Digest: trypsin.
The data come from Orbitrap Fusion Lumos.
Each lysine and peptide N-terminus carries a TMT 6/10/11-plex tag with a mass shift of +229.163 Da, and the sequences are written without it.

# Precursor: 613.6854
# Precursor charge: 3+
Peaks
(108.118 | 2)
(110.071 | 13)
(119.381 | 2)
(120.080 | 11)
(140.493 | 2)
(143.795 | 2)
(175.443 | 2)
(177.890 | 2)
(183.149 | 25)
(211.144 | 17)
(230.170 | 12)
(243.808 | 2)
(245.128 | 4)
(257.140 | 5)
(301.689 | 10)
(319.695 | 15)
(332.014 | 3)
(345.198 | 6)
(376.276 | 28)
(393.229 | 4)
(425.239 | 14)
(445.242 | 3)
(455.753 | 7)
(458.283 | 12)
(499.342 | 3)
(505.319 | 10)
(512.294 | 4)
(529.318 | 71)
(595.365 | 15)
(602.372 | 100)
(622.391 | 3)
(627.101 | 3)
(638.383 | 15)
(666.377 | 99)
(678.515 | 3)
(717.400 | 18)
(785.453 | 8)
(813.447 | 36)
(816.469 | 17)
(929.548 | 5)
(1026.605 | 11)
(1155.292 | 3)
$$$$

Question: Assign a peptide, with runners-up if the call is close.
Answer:
* DLAHFPIVDPEK (firm)

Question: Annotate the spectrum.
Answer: y3 602.37, b4 666.38, b3 529.32, b5 813.45, y1 376.28, int(PI-CO) 183.15, y4 717.40, y5 816.47, int(PI) 211.14, a4 638.38, int(PIVD) 425.24, immonium H 110.07, b2 458.28, tag ion 230.17, immonium F 120.08, y7 1026.61, y3^2 301.69, y2 505.32, a5 785.45, b6^2 455.75, b1 345.20, y6 929.55, b7^2 512.29, int(FP) 245.13

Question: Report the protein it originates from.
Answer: Protein O-glucosyltransferase 2 (POGLUT2, A0A8C0RCN7), residues 163 to 174.

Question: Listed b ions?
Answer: b1, b2, b3, b4, b5, b6 and b7.